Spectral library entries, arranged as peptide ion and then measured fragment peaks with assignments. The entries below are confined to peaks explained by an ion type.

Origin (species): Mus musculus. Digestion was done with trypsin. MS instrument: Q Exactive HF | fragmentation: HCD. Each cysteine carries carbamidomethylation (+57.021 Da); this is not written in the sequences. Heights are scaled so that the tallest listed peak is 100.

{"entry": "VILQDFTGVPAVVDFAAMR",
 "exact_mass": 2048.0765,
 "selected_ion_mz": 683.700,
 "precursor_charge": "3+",
 "Mz": [1076.553, 979.504, 973.533, 908.463, 874.465, 856.459, 809.396, 710.327, 595.302, 538.780, 448.232, 377.192, 357.175, 268.165, 242.150, 213.160, 197.128, 185.165, 175.119, 169.097, 141.102],
 "rel": [97, 40, 21, 61, 18, 10, 100, 90, 72, 23, 21, 12, 15, 40, 11, 21, 8, 49, 25, 67, 30],
 "annotation": ["y10", "y9", "b9", "y8", "b8", "b8-H2O", "y7", "y6", "y5", "y10(2+)", "y4", "y3", "int(LQD)", "int(VPA)", "int(LQ)", "b2", "int(VP)", "a2", "y1", "int(PA)", "int(PA-CO)"]}
ID confidence: near certain

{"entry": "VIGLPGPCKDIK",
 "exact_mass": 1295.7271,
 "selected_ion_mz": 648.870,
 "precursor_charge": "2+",
 "Mz": [1084.582, 914.477, 896.456, 817.421, 655.287, 599.331, 542.787, 540.260, 457.742, 386.185, 383.261, 355.270, 284.194, 270.181, 260.197, 213.160, 185.165, 171.113, 155.080, 147.113, 143.116, 130.085, 129.102],
 "rel": [16, 100, 5, 8, 12, 3, 4, 9, 20, 3, 5, 24, 2, 78, 19, 25, 36, 3, 3, 13, 4, 6, 23],
 "annotation": ["y10", "y8", "y8-H2O", "y7", "int(PGPCKD)", "y11(2+)", "y10(2+)", "int(PGPCK)", "y8(2+)", "int(PCK)", "b4", "a4", "int(IGL)", "b3", "y2", "b2", "a2", "int(IG)", "int(PG)", "y1", "int(IG-CO)", "y1-NH3", "y1-H2O"]}
ID confidence: near certain